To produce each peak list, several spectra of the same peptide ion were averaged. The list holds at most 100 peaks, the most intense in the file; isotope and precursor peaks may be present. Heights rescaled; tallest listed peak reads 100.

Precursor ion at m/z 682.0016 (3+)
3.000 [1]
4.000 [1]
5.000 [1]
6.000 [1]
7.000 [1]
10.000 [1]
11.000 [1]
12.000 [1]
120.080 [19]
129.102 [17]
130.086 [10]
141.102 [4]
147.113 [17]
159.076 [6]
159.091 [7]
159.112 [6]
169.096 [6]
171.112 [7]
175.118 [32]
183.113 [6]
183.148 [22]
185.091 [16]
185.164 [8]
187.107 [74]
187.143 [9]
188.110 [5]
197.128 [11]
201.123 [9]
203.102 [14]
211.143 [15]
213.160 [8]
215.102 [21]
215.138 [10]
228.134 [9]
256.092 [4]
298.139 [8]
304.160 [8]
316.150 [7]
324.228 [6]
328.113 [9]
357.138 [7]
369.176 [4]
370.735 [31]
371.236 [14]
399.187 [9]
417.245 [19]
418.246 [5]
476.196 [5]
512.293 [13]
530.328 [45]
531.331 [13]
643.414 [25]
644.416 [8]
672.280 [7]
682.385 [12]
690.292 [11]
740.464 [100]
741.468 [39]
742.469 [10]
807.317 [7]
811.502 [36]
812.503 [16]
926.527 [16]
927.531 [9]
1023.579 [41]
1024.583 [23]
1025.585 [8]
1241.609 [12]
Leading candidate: DVTTGDTLCDPDAPIILER (firm, 99%)
PTMs: none
Elemental formula: C86H142N22O33S
Monoisotopic mass: 2042.9830 Da
Bonds covered: 13 of 18
From protein: Elongation factor G (fusA, P0A6M8)
Protein positions: 390-408
Species: Escherichia coli
Fragment annotation:
m/z 141.102: int AP-CO
m/z 159.076: int TG
m/z 169.096: int AP
m/z 175.118: y1
m/z 183.113: int VT-H2O
m/z 183.148: int PI-CO
m/z 185.091: int TT-H2O
m/z 187.107: a2
m/z 187.143: int TL-CO
m/z 188.110: a2 isotope
m/z 197.128: int TL-H2O
m/z 201.123: int VT
m/z 203.102: int TT
m/z 211.143: int PI
m/z 215.102: b2
m/z 215.138: int TL
m/z 298.139: b3-H2O
m/z 304.160: y2
m/z 316.150: b3
m/z 324.228: int PII
m/z 328.113: int DPD
m/z 370.735: y6++
m/z 371.236: y6++ isotope
m/z 399.187: b4-H2O
m/z 417.245: y3
m/z 418.246: y3 isotope
m/z 512.293: y9++
m/z 530.328: y4
m/z 531.331: y4 isotope
m/z 643.414: y5
m/z 644.416: y5 isotope
m/z 672.280: b7-H2O
m/z 690.292: b7
m/z 740.464: y6
m/z 741.468: y6 isotope
m/z 742.469: y6 2nd isotope
m/z 811.502: y7
m/z 812.503: y7 isotope
m/z 926.527: y8
m/z 927.531: y8 isotope
m/z 1023.579: y9
m/z 1024.583: y9 isotope
m/z 1025.585: y9 2nd isotope
m/z 1241.609: y11

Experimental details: The sample derives from Escherichia coli. Fragmented by HCD.